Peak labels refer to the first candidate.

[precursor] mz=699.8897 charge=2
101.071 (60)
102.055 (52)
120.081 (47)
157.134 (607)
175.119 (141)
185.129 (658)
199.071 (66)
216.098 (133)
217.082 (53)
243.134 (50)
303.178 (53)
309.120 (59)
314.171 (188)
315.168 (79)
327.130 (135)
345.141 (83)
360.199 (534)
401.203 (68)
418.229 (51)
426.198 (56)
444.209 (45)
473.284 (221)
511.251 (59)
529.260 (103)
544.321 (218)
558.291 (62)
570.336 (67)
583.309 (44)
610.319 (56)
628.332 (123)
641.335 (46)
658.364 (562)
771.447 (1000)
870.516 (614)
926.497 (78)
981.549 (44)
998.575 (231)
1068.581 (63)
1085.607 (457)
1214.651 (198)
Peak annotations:
ion	m/z
y1 +R	175.119
y2 +Q	303.178
y3 +G	360.199
y4 +I	473.284
y5 +A	544.321
y6 +N	658.364
y7 +L	771.447
y8 +V	870.516
y9 +Q	998.575
y10 +S	1085.607
y11 +E	1214.651
b2 +AL	185.129
b3 +E	314.171
b4 +S	401.203
b5 +Q	529.260
b6 +V	628.332
b9 +LNA	926.497
y6-NH3	641.335
y9-NH3	981.549
y10-NH3	1068.581
b5-H2O	511.251
b6-H2O	610.319
a2	157.134
internal-ES-H2O	199.071
internal-SQ	216.098
internal-ES	217.082
internal-LE	243.134
internal-SQV	315.168
internal-ESQ-H2O	327.130
internal-ESQ	345.141
internal-ESQV	444.209
imm(Q)	101.071
imm(E)	102.055
Best candidate: ALESQVLNAIGQR - very high, 99%
PTMs: none; Molecular formula: C59H103N19O20; Theoretical neutral mass: 1397.7627 Da; Precursor error: +1.6 ppm; Bond coverage: 11 of 12

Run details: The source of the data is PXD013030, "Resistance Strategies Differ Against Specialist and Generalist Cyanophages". The sample: organism: Synechococcus; treatment: cyanophage infection. Proteins were proteolysed with trypsin. MS/MS on Q Exactive, fragmentation by HCD.